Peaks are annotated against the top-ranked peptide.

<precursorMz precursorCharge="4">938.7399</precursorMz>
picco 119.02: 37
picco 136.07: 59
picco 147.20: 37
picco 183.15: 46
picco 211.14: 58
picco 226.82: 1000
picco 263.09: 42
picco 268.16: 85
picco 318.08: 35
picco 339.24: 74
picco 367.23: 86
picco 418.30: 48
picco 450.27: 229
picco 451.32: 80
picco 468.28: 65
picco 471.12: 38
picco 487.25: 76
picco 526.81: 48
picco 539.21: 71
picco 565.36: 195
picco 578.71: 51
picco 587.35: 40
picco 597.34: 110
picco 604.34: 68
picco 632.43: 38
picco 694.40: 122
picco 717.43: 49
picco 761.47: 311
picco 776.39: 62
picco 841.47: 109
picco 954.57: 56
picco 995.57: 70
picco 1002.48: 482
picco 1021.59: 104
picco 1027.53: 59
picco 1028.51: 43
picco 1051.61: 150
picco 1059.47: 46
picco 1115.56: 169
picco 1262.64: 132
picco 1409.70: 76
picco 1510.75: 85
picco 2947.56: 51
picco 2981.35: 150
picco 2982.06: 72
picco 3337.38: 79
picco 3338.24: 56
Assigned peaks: y1 (451.32) | y3 (565.36) | y4 (694.40) | y5 (841.47) | y6 (954.57) | y7 (1051.61) | y9++ (597.34) | b1 (418.30) | b3 (632.43) | b4 (761.47) | b6 (1021.59) | int(PLFE) (487.25) | int(PYYD) (539.21) | Y immonium (136.07)
Proposed peptide: [+304.2071]-ILTEPYYDEVNGQNLLM[+15.9949]SSAAAPLFEGGK[+304.2071]
Confidence in the match: probable
Other candidates: none found
PTMs: a TMTpro tag on the N-terminus, oxidation on M17 and a TMTpro tag on K29 | Calculated mass: 3750.9312 Da | Mass error: -0.2 ppm | Neutral mass: 3750.930 Da | Order not fixed by the main ion series: L2-T3, P5-Y6, Y7-A20

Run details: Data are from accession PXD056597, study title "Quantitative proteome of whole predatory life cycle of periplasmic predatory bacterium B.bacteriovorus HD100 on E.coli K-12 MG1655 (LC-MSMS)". Source species: Bdellovibrio bacteriovorus HD100. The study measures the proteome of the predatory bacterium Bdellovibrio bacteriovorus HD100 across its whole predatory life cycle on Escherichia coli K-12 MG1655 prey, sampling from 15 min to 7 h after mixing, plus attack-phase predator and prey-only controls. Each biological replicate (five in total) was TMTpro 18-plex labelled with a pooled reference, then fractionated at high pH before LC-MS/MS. Experimental condition: strain: HD100 and K-12 MG1655; material: cell pellet; genotype: wild type; medium: Ca/HEPES buffer. Peptides were produced with trypsin as the protease. Mass spectrometer used: Orbitrap Fusion Lumos.